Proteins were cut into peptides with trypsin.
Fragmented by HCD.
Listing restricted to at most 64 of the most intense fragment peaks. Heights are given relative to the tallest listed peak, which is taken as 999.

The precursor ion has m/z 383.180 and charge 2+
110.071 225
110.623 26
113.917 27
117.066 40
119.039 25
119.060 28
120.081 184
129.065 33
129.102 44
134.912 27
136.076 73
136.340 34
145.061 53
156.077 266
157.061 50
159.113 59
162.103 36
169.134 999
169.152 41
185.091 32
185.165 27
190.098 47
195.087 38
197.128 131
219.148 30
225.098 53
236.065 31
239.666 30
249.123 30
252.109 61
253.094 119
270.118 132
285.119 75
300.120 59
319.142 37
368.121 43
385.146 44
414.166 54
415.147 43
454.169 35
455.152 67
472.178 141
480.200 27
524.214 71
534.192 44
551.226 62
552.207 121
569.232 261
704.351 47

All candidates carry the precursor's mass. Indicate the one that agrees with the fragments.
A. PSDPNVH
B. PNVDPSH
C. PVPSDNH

C, PVPSDNH. Series b and y, matched ions: 3 for A, 1 for B and 7 for C.

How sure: 99%
Identified fragments:
110.071: immonium H
156.077: y1+
169.134: a2+
185.091: internal PS
197.128: b2+
252.109: y2-H2O+
253.094: y2-NH3+
270.118: y2+
285.119: y5++
300.120: internal PSD
368.121: y3-NH3+
385.146: y3+
454.169: y4-H2O+
455.152: y4-NH3+
472.178: y4+
551.226: y5-H2O+
552.207: y5-NH3+
569.232: y5+